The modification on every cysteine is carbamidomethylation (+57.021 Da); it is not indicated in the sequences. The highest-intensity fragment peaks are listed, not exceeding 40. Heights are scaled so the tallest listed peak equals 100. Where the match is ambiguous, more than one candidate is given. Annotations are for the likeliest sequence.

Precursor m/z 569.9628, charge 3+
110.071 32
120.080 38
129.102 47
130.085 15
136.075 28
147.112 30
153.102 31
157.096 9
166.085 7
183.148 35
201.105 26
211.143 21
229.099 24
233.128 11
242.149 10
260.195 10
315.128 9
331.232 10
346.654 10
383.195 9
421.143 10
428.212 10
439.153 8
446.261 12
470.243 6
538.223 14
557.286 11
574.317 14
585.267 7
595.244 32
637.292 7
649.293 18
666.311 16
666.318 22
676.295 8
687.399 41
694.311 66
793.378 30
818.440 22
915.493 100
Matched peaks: 446.261 y4; 574.317 y5 +Q; 687.399 y6 +L; 818.440 y7 +M; 915.493 y8 +P; 157.096 b2 +GV; 595.244 b6; 694.311 b7 +V; 793.378 b8 +V; 557.286 y5-NH3; 676.295 b7-H2O; 129.102 a2; 666.318 a7; 201.105 internal PM-CO; 229.099 internal PM; 242.149 internal LQ; 439.153 internal EGHD; 470.243 internal PMLQ; 110.071 immonium H
Putative peptide: GVEGHDVVPMLQKALD (high, 99%)
Modifications: none
Chemical formula: C74H122N20O24S
Calculated mass: 1706.8662 Da
Mass error: +0.2 ppm
Intensity explained: 60%
Bond coverage: 8 of 15
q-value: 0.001
Measured neutral mass: 1706.867 Da
Residues the ladder does not order: G1-V2, E3-D6, K13-D16

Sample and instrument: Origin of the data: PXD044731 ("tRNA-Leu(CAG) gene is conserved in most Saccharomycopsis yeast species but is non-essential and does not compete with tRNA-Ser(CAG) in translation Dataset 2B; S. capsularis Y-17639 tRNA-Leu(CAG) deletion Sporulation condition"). Species sampled: Saccharomycopsis capsularis. The protease here was trypsin. Source instrument: Q Exactive. These are deconvoluted peaks, so an ion of higher charge, the precursor included, can appear at its 1+ m/z.